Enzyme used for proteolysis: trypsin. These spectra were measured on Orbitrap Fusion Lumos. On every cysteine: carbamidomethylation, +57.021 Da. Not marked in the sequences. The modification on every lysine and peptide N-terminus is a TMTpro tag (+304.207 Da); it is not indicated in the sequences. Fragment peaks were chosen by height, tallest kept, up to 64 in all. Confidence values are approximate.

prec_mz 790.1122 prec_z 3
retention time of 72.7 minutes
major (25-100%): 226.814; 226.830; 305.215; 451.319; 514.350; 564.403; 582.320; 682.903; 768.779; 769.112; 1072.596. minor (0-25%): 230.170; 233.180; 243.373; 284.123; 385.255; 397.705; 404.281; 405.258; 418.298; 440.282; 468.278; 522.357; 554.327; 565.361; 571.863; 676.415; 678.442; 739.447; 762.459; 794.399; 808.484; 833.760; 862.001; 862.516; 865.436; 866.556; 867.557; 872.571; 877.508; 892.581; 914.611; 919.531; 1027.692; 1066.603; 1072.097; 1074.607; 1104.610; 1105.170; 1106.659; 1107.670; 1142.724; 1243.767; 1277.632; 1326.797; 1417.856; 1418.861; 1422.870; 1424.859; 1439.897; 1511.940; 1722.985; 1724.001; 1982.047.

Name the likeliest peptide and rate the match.
YNPDALM[Oxidation]TDLPKPLR
Match confidence: 0.99

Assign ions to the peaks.
769.112  parent-CH4SO³⁺+i
768.779  parent-CH4SO³⁺
514.350  y6²⁺
582.320  b2
305.215  intact tag
865.436  b5
914.611  y5
794.399  b4
468.278  b1
1027.692  y6
385.255  y3
1277.632  b9-CH4SO
440.282  a1
1326.797  y9-CH4SO
1142.724  y7
1243.767  y8
571.863  y7²⁺
1439.897  y10-CH4SO
554.327  a2

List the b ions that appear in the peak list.
b1, b2, b4 and b5.

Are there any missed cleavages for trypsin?
None.